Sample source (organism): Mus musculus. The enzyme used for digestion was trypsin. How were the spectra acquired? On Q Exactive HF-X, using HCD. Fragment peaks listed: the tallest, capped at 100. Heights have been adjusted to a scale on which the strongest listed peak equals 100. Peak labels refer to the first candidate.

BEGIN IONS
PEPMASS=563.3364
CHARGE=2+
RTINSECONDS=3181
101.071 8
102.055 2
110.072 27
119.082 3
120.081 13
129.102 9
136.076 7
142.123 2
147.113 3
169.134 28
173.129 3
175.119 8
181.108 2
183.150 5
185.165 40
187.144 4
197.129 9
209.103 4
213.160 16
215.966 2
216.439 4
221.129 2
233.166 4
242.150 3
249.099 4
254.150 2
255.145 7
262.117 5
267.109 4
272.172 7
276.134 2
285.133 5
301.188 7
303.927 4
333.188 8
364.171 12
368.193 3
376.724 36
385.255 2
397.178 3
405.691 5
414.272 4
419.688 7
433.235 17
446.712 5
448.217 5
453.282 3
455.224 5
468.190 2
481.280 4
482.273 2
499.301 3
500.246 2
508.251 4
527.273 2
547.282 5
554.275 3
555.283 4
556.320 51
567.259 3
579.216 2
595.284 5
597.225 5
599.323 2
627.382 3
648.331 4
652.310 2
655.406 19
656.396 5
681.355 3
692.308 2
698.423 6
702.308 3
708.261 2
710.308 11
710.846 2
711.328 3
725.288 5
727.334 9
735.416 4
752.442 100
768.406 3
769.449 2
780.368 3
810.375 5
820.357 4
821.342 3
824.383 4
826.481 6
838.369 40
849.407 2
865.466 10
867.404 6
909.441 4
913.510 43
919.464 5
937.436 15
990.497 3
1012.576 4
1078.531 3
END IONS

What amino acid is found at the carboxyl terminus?
K, lysine.

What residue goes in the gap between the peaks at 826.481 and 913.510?
The observed gap, 87.029, agrees with the residue mass of serine (S), 87.032.

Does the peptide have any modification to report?
No modification to report.

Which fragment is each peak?
ion	m/z
y1-H2O	129.102
y1	147.113
a2	185.165
b2	213.160
y3	301.188
y8-NH3²⁺	376.724
y4	414.272
b6-H2O	481.280
y6	627.382
y7	698.423
y8	769.449
y9	826.481
y10	913.510
y11	1012.576

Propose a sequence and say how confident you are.
IVSGAANVIGPK
Assignment confidence: 0.99

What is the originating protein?
Protein FAM3A (Fam3a, Q9D8T0), residues 74 to 85.

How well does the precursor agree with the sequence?
Expected m/z 563.3350; deviation +2.6 ppm.

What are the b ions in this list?
b2.